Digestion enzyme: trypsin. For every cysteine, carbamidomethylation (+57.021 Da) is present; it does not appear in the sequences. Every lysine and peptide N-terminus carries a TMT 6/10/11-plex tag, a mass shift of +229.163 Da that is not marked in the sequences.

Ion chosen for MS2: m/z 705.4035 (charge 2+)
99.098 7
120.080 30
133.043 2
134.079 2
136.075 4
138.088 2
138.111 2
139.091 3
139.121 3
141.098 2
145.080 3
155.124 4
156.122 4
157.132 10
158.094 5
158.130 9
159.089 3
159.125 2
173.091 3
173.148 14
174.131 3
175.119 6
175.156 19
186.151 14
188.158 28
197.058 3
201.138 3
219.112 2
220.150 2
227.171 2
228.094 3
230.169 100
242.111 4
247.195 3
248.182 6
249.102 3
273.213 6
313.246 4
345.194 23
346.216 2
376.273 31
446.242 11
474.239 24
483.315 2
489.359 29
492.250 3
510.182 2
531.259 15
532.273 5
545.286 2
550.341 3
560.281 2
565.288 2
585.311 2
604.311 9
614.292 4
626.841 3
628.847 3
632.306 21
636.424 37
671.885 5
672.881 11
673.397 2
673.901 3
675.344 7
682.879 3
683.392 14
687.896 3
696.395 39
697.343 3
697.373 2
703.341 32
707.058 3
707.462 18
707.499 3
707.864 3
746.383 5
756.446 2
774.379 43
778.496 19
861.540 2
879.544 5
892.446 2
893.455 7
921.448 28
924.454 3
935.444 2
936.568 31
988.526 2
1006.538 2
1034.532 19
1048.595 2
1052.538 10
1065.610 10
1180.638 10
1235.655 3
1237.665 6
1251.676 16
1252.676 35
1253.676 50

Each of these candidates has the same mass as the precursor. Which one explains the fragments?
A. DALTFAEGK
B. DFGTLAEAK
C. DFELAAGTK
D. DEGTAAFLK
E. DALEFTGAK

DEGTAAFLK, option D. The counts of b and y ions that match are 4 for A, 5 for B, 4 for C, 16 for D and 4 for E.

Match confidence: confident, 99%
Marked peaks:
- 120.080: imm F
- 173.091: TA internal
- 219.112: AF internal
- 230.169: intact tag
- 345.194: b1
- 376.273: y1
- 446.242: a2
- 474.239: b2
- 489.359: y2
- 531.259: b3
- 604.311: a4
- 614.292: b4-18
- 632.306: b4
- 636.424: y3
- 675.344: a5
- 696.395: parent-18(2+)
- 703.341: b5
- 707.462: y4
- 746.383: a6
- 774.379: b6
- 778.496: y5
- 861.540: y6-18
- 879.544: y6
- 893.455: a7
- 921.448: b7
- 936.568: y7
- 1006.538: a8
- 1034.532: b8
- 1065.610: y8